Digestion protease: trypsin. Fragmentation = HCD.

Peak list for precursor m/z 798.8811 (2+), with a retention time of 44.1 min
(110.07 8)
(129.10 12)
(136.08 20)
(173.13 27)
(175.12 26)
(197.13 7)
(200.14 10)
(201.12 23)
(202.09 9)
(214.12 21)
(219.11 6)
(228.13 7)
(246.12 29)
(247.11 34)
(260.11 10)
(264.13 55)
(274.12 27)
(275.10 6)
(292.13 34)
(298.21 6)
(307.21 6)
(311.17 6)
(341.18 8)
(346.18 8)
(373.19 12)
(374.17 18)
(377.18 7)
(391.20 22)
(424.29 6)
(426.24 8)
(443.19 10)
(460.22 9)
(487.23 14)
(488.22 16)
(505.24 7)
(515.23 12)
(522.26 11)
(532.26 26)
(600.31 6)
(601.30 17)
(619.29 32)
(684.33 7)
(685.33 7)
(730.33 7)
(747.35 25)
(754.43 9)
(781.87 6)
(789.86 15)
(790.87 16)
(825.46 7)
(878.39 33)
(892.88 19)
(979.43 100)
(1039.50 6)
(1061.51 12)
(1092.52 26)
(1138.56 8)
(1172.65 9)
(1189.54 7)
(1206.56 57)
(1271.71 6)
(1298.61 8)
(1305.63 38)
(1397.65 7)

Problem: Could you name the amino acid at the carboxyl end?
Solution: Arginine, R.

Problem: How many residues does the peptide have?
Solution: It contains 13 residues.

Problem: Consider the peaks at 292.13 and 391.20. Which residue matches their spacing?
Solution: The two peaks differ by 99.07; this matches valine (V), residue mass 99.07.

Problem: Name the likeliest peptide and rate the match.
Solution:
#1 QYVNITMQSPMER: secure, 99%

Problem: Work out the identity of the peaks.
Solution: 175.12 is y1, 532.26 is y4, 619.29 is y5, 747.35 is y6, 878.39 is y7, 979.43 is y8, 1092.52 is y9, 1206.56 is y10, 1305.63 is y11, 292.13 is b2, 391.20 is b3, 505.24 is b4, 515.23 is y4-NH3, 730.33 is y6-NH3, 1189.54 is y10-NH3, 274.12 is b2-H2O, 373.19 is b3-H2O, 487.23 is b4-H2O, 488.22 is b4-NH3, 600.31 is b5-H2O, 601.30 is b5-NH3, 264.13 is a2, 200.14 is int NI-CO, 214.12 is int VN, 228.13 is int NI, 260.11 is int MQ, 377.18 is int YVN, 460.22 is int NITM, 136.08 is imm. Y

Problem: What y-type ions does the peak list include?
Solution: y1, y4, y5, y6, y7, y8, y9, y10 and y11.

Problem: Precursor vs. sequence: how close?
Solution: Error in ppm: +2.5 (calculated m/z 798.8791).

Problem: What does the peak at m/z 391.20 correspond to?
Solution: The ion b3 accounts for m/z 391.20: the first 3 residues (QYV), charge 1+.

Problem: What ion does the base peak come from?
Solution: m/z 979.43 is assigned as y8, that is, the last 8 residues (TMQSPMER), charge 1+.